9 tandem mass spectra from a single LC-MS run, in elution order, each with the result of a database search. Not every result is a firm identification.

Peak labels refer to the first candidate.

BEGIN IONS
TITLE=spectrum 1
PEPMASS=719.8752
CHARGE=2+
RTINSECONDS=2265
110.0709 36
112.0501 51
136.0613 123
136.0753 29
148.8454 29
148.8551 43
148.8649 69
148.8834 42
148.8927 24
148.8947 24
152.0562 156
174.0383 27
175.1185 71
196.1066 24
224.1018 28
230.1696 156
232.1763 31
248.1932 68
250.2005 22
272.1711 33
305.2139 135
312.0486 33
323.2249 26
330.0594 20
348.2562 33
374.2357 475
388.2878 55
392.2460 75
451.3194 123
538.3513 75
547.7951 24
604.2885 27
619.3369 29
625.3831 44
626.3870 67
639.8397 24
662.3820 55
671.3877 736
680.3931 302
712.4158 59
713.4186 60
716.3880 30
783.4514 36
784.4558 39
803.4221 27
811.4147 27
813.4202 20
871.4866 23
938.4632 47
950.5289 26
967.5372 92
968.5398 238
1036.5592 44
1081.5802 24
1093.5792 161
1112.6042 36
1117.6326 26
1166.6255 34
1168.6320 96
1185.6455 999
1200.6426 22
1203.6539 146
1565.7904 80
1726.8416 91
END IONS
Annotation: 305.2139 tag ion, 451.3194 y1, 538.3513 y2, 625.3831 y3, 712.4158 y4, 716.3880 b5-H3PO4, 783.4514 y5, 803.4221 b6-H3PO4, 967.5372 y7
Candidate: [TMTpro]-S[Phospho]PSASSSK[TMTpro] [0.90]
Backbone bonds with an ion: 6 of 7

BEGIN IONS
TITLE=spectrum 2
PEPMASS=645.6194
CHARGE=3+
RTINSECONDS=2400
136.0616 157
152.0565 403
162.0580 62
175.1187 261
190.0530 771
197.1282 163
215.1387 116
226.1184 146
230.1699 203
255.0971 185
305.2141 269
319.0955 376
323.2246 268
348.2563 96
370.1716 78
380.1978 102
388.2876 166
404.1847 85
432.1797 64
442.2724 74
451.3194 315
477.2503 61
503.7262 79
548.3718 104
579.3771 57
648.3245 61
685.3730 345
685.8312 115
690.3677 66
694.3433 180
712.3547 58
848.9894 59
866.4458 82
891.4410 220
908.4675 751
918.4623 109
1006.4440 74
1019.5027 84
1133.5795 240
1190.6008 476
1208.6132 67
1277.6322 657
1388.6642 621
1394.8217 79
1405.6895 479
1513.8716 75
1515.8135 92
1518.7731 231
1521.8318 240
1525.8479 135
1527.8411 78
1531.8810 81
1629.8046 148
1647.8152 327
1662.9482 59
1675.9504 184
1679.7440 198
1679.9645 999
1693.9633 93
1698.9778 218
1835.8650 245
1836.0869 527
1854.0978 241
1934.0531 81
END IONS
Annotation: 162.0580 a1, 175.1187 y1, 190.0530 b1, 255.0971 b2-CH4SO, 319.0955 b2, 370.1716 internal QSGP, 404.1847 a3, 432.1797 b3, 503.7262 y9 2+, 685.3730 y6, 908.4675 y9-H3PO4, 1006.4440 y9, 1133.5795 y11-H3PO4, 1190.6008 y12-H3PO4, 1277.6322 y13-H3PO4, 1405.6895 y14-H3PO4, 1518.7731 y15-H3PO4, 1647.8152 y16-H3PO4
Candidate: [Acetyl]-M[Oxidation]EIQSGPQPGS[Phospho]PGRAER [0.99]
Backbone bonds with an ion: 6 of 16

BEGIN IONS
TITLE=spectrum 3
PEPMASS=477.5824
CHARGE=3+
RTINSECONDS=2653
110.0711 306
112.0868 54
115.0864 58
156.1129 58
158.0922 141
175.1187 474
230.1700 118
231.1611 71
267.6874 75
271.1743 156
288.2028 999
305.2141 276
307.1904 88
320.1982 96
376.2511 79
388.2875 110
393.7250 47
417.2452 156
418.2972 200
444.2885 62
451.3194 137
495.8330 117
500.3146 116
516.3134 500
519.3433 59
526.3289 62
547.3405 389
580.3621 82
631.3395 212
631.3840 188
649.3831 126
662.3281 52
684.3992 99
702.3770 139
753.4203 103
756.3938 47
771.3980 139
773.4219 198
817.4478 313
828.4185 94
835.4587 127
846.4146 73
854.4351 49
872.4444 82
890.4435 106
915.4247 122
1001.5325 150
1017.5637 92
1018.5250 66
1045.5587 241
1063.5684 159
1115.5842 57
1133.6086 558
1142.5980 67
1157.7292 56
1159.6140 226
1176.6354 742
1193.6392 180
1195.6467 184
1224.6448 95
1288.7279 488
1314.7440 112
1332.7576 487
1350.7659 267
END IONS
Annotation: 112.0868 imm R-NH3, 158.0922 y1-NH3, 175.1187 y1, 231.1611 b1 2+, 271.1743 y2-NH3, 288.2028 y2, 305.2141 tag ion, 417.2452 y3, 516.3134 y4, 631.3395 y5, 631.3840 b3-H3PO4, 702.3770 y6, 771.3980 y7-H3PO4, 817.4478 b5-H3PO4, 872.4444 y8-H3PO4, 915.4247 b5, 1045.5587 b7-H3PO4
Candidate: [TMTpro]-RTS[Phospho]ADVEIR [0.90]; else [TMTpro]-RT[Phospho]SADVEIR [0.05]
Backbone bonds with an ion: 7 of 8

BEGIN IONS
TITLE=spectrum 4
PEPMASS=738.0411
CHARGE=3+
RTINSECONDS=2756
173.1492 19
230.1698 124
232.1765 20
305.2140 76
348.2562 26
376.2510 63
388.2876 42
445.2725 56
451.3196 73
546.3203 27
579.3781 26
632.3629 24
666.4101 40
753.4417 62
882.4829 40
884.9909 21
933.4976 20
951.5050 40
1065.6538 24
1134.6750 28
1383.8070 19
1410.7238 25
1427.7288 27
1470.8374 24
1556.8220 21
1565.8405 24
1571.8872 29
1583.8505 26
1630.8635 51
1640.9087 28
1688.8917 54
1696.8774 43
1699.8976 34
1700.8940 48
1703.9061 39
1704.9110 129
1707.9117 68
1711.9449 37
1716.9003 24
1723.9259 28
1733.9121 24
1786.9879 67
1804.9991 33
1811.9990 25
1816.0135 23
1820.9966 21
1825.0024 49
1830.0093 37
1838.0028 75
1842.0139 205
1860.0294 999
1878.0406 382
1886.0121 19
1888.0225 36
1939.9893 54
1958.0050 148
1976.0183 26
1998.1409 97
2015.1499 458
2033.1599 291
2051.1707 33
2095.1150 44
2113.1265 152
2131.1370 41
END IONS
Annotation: 305.2140 tag ion, 348.2562 a1, 376.2510 b1, 445.2725 b2-H3PO4, 451.3196 y1, 546.3203 b3-H3PO4, 579.3781 y2, 666.4101 y3, 753.4417 y4, 882.4829 y5, 951.5050 y6-H3PO4, 1065.6538 b5-H3PO4, 1383.8070 y7-H3PO4, 1470.8374 y8-H3PO4, 1571.8872 y9-H3PO4
Candidate: [TMTpro]-AS[Phospho]TSK[TMTpro]S[Phospho]ESSQK[TMTpro] [0.85]
Backbone bonds with an ion: 6 of 10

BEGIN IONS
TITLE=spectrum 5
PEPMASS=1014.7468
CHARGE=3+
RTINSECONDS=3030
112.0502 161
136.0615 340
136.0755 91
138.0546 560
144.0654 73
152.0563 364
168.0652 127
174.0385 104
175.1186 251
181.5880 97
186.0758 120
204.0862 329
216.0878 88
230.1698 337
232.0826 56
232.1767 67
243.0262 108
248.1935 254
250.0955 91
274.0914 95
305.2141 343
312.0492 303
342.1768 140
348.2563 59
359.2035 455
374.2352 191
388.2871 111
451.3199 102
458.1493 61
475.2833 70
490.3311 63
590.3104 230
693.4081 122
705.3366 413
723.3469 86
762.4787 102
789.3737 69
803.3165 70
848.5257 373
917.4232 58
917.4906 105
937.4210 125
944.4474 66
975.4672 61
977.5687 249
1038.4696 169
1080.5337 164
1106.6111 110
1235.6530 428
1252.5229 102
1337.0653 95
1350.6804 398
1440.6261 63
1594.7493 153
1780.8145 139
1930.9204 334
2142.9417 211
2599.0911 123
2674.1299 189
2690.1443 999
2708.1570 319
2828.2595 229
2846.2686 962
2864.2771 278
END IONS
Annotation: 136.0755 imm Y, 175.1186 y1, 305.2141 tag ion, 342.1768 y3-NH3, 359.2035 y3, 475.2833 b2-H3PO4, 590.3104 b3-H3PO4, 705.3366 b4-H3PO4, 803.3165 b4, 848.5257 y5, 977.5687 y6, 1106.6111 y7, 1235.6530 y8, 1350.6804 y9, 1594.7493 y11, 1780.8145 y13
Candidate: [TMTpro]-S[Phospho]TDDY[Phospho]SEADEDDEEEGK[TMTpro]PSR [0.55]; else [TMTpro]-S[Phospho]TDDYS[Phospho]EADEDDEEEGK[TMTpro]PSR [0.35]; else [TMTpro]-ST[Phospho]DDY[Phospho]SEADEDDEEEGK[TMTpro]PSR [0.05]; else [TMTpro]-ST[Phospho]DDYS[Phospho]EADEDDEEEGK[TMTpro]PSR [0.05]

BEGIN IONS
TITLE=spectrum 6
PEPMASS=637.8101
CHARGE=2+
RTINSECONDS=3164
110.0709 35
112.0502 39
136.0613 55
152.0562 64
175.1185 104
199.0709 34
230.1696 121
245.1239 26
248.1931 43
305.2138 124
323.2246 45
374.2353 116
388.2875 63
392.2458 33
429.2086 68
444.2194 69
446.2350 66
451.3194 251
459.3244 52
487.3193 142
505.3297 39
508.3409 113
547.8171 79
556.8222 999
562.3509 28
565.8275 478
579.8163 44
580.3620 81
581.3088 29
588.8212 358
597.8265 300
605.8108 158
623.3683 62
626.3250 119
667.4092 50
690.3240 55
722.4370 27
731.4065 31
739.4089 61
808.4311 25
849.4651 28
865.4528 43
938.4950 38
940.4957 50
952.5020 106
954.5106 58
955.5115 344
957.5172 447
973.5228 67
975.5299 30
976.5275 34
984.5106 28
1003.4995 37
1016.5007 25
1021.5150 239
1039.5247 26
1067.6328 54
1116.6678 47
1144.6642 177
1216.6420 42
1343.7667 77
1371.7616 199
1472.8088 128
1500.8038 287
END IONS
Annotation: 175.1185 y1, 245.1239 y2-NH3, 305.2138 tag ion, 429.2086 y4-NH3, 444.2194 a1, 446.2350 y4, 487.3193 b2-H3PO4, 588.8212 p-H3PO4 2+, 605.8108 p-CH4SO 2+, 626.3250 y6-CH4SO, 690.3240 y6, 731.4065 b4-H3PO4, 739.4089 y7-CH4SO
Candidate: [TMTpro]-S[Phospho]IPM[Oxidation]PSSR [0.90]
Backbone bonds with an ion: 3 of 7

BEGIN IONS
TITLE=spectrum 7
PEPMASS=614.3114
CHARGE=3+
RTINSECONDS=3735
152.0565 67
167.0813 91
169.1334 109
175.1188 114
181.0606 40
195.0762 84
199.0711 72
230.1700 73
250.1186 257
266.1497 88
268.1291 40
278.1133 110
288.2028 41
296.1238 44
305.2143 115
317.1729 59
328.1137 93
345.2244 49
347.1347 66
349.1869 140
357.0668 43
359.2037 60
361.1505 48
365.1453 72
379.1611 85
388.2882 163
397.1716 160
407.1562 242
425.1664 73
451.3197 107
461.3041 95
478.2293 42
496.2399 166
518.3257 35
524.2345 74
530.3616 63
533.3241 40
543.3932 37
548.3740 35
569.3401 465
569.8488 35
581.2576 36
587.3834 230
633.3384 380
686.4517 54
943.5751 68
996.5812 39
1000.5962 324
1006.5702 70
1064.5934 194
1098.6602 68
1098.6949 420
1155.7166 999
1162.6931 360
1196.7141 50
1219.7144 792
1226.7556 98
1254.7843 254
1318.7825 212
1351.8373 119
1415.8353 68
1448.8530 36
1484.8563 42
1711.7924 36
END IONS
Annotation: 175.1188 y1, 288.2028 y2, 305.2143 tag ion, 317.1729 y5 2+, 328.1137 b3-H3PO4, 425.1664 b4-H3PO4, 524.2345 b5-H3PO4, 533.3241 y6 2+, 569.3401 y5-CH4SO, 581.2576 b6-H3PO4, 587.3834 internal GPK[TMTpro], 633.3384 y5, 686.4517 internal VGPK[TMTpro], 1098.6949 y7-CH4SO, 1155.7166 y8-CH4SO, 1162.6931 y7, 1219.7144 y8, 1254.7843 y9-CH4SO, 1318.7825 y9, 1351.8373 y10-CH4SO, 1415.8353 y10, 1484.8563 y11-H3PO4
Candidate: [Acetyl]-SES[Phospho]PVGPK[TMTpro]PTM[Oxidation]LR [0.90]; else [Acetyl]-S[Phospho]ESPVGPK[TMTpro]PTM[Oxidation]LR [0.10]
Backbone bonds with an ion: 8 of 12

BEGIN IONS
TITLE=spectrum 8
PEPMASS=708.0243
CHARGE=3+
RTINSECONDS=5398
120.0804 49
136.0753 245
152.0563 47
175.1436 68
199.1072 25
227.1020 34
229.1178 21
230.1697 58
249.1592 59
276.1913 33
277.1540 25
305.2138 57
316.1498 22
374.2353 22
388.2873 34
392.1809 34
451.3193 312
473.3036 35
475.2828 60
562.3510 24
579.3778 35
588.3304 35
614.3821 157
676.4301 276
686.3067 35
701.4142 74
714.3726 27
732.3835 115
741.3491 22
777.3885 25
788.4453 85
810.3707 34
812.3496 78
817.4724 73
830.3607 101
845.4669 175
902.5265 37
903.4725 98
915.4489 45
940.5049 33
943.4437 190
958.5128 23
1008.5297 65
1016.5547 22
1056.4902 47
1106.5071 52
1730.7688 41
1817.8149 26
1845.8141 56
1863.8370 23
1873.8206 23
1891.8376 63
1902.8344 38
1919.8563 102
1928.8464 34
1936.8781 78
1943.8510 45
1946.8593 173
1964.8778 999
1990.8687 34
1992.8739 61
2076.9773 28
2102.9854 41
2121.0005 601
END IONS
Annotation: 136.0753 imm Y, 305.2138 tag ion, 316.1498 internal LDS, 392.1809 internal YLD, 451.3193 y1, 473.3036 b2-H3PO4, 588.3304 b3-H3PO4, 614.3821 y2, 686.3067 b3, 701.4142 y3, 732.3835 b5-H3PO4, 788.4453 y4, 812.3496 b5-H2O, 830.3607 b5, 845.4669 b6-H3PO4, 903.4725 y5, 915.4489 a6, 943.4437 b6, 1008.5297 b7-H3PO4, 1016.5547 y6, 1106.5071 b7
Candidate: [TMTpro]-S[Phospho]VDSGIYLDSSYK[TMTpro] [0.99]
Backbone bonds with an ion: 9 of 12

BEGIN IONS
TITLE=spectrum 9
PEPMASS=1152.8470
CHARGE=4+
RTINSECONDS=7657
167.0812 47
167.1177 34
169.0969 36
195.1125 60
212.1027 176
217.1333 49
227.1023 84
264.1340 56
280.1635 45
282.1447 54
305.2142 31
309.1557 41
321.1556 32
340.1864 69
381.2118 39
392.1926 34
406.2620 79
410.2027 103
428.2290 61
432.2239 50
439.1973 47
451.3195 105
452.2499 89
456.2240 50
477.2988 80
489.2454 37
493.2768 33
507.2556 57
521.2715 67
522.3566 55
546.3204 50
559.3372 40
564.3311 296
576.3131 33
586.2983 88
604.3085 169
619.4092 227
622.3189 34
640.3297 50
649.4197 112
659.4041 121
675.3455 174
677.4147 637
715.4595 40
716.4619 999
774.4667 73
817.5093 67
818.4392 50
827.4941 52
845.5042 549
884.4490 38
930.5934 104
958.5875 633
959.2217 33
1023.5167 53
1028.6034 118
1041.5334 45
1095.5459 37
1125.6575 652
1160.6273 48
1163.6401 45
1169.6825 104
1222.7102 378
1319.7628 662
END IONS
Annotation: 167.1177 internal PP-CO, 169.0969 internal PA, 195.1125 internal PP, 212.1027 internal PN, 227.1023 internal PE, 264.1340 internal PPS-H2O, 282.1447 internal PPS, 305.2142 tag ion, 309.1557 internal PNP, 340.1864 internal PEL, 381.2118 internal PPSV, 406.2620 b1, 410.2027 internal PPSQ, 451.3195 y1, 452.2499 internal PPSVA, 456.2240 internal PNPF, 477.2988 b2, 493.2768 internal PAIPN, 507.2556 internal PPPSQ, 522.3566 y2, 546.3204 b3-H2O, 564.3311 b3, 604.3085 internal PPPPSQ, 619.4092 y3, 649.4197 a4, 659.4041 b4-H2O, 677.4147 b4, 716.4619 y4, 774.4667 b5, 817.5093 a6, 827.4941 b6-H2O, 845.5042 b6, 930.5934 a7, 958.5875 b7, 1028.6034 y7, 1125.6575 y8, 1169.6825 b9, 1222.7102 y9, 1319.7628 y10
Candidate: [TMTpro]-TASLPAIPNPFPELTGAAPGS[Phospho]PPSVAPS[Phospho]SLPPPPSQPPAK[TMTpro] [0.20]; else [TMTpro]-TASLPAIPNPFPELTGAAPGS[Phospho]PPSVAPSS[Phospho]LPPPPSQPPAK[TMTpro] [0.20]; else [TMTpro]-TASLPAIPNPFPELTGAAPGS[Phospho]PPS[Phospho]VAPSSLPPPPSQPPAK[TMTpro] [0.20]; else [TMTpro]-TASLPAIPNPFPELT[Phospho]GAAPGS[Phospho]PPSVAPSSLPPPPSQPPAK[TMTpro] [0.10]

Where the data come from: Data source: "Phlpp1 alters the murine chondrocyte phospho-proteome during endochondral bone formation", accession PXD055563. The sample comes from Mus musculus. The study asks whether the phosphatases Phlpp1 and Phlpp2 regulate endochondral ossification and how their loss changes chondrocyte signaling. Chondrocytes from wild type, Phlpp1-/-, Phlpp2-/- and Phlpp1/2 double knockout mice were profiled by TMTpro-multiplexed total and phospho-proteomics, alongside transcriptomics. Sample conditions: material: chondrocytes; extract: phosphopeptide enriched (Fe-NTA); fraction: 07. Proteolytic enzyme: trypsin. Acquisition was done on Orbitrap Fusion Lumos.